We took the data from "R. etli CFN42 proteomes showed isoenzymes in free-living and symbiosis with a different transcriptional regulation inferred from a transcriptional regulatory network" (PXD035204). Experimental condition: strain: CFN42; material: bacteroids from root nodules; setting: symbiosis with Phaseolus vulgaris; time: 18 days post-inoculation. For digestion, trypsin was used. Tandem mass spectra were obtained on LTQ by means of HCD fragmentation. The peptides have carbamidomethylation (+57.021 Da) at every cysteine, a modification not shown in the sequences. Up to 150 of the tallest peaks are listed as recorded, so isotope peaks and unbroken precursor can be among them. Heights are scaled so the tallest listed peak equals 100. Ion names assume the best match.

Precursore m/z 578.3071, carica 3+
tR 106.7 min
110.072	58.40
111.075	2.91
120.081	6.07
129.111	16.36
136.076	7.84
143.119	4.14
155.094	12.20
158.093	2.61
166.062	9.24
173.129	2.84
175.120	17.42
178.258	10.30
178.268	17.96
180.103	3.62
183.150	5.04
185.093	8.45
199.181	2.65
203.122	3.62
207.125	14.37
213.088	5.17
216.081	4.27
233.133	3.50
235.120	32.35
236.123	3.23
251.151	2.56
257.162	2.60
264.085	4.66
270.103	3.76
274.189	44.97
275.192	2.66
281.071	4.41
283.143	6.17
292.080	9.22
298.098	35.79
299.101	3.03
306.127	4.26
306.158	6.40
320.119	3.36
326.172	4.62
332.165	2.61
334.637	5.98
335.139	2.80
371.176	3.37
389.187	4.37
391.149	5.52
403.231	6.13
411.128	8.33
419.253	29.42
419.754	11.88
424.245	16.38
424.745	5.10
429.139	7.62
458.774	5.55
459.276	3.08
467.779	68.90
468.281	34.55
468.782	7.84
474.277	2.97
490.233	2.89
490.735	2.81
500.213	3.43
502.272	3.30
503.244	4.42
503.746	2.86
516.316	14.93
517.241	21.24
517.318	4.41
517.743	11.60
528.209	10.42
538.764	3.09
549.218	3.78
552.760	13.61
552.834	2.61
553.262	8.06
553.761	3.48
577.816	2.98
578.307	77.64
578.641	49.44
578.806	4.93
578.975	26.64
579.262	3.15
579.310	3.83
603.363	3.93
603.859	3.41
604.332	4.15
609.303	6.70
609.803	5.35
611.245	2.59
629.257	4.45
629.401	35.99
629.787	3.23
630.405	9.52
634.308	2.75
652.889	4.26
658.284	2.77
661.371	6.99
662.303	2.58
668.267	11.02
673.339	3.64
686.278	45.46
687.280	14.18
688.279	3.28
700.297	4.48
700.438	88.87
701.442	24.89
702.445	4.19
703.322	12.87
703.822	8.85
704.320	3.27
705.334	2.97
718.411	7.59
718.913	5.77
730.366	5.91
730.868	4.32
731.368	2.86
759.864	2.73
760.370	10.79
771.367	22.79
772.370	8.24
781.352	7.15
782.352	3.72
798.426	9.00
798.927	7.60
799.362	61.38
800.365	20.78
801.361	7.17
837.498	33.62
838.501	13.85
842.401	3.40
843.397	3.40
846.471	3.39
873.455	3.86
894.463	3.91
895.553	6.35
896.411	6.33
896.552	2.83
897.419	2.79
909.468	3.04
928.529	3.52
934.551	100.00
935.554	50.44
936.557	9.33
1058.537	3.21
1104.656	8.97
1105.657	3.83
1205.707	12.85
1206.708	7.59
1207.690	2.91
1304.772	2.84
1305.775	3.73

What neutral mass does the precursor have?
It comes to 1731.899 Da, via (m/z − 1.00728) × 3.

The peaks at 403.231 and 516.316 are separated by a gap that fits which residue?
Difference 113.085, in line with leucine or isoleucine (L/I) (residue mass 113.084).

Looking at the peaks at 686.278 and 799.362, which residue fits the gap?
The peaks are 113.084 apart, matching leucine or isoleucine (L/I) with residue mass 113.084.

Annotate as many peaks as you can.
- 934.551: y8
- 700.438: y6
- 578.307: precursor 3+
- 467.779: y8 2+
- 799.362: b7
- 110.072: Imm-H
- 935.554: y8 M+1
- 578.641: precursor 3+ M+1
- 686.278: b6
- 274.189: y2
- 629.401: y5
- 298.098: b2
- 468.281: y8 2+ M+1
- 837.498: y7
- 235.120: int(PH)
- 419.253: y7 2+
- 578.975: precursor 3+ M+2
- 701.442: y6 M+1
- 771.367: a7
- 517.241: b9 2+
- 800.365: b7 M+1
- 175.120: y1
- 516.316: y4
- 207.125: int(PH-CO)
- 687.280: b6 M+1
- 838.501: y7 M+1
- 552.760: b10 2+
- 1205.707: y11
- 419.754: y7 2+ M+1
- 517.743: b9 2+ M+1
- 668.267: b6-H2O
- 528.209: b4
- 630.405: y5 M+1
- 936.557: y8 M+2
- 292.080: int(CM)
- 798.426: y14 2+
- 1104.656: y10
- 411.128: b3-H2O
- 772.370: a7 M+1
- 553.262: b10 2+ M+1
- 468.782: y8 2+ M+2
- 429.139: b3
- 798.927: y14 2+ M+1
- 718.411: y13 2+
- 1206.708: y11 M+1
- 781.352: b7-H2O
- 661.371: int(PHALLE)
- 609.303: b11 2+
- 306.158: int(PHA)
- 896.411: b8
- 403.231: y3
- 334.637: b6-H2O 2+
- 730.366: b13 2+
- 718.913: y13 2+ M+1
- 458.774: y8-H2O 2+
- 391.149: int(CMV)
- 609.803: b11 2+ M+1
- 264.085: int(CM-CO)
- 629.257: b5
- 517.318: y4 M+1
- 389.187: int(MVTG)
- 730.868: b13 2+ M+1
- 306.127: b5-H2O 2+
- 652.889: y12 2+
- 702.445: y6 M+2
- 579.310: precursor 3+ M+3
- 1105.657: y10 M+1
- 270.103: a2
- 1305.775: y12 M+1
- 782.352: b7-H2O M+1
- 553.761: b10 2+ M+2
- 500.213: a4
- 688.279: b6 M+2
- 236.123: int(PH) M+1
- 459.276: y8-H2O 2+ M+1
- 299.101: b2 M+1
- 111.075: Imm-H M+1
- 731.368: b13 2+ M+2
- 1304.772: y12
- 335.139: b6-H2O 2+ M+1
- 897.419: b8 M+1
- 658.284: a6
- 275.192: y2 M+1
- 158.093: y1-NH3
- 552.834: y10 2+
- 332.165: int(MVT)
- 257.162: y2-NH3
- 611.245: b5-H2O

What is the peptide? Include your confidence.
HCMVTGIPHALLEVR
Match confidence: 0.99

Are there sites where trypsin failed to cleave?
Count: 0.

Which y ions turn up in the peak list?
y1, y2, y3, y4, y5, y6, y7, y8, y10, y11, y12, y13 and y14.

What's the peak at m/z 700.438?
The peak at m/z 700.438 belongs to y6, i.e. the last 6 residues (ALLEVR), charge 1+.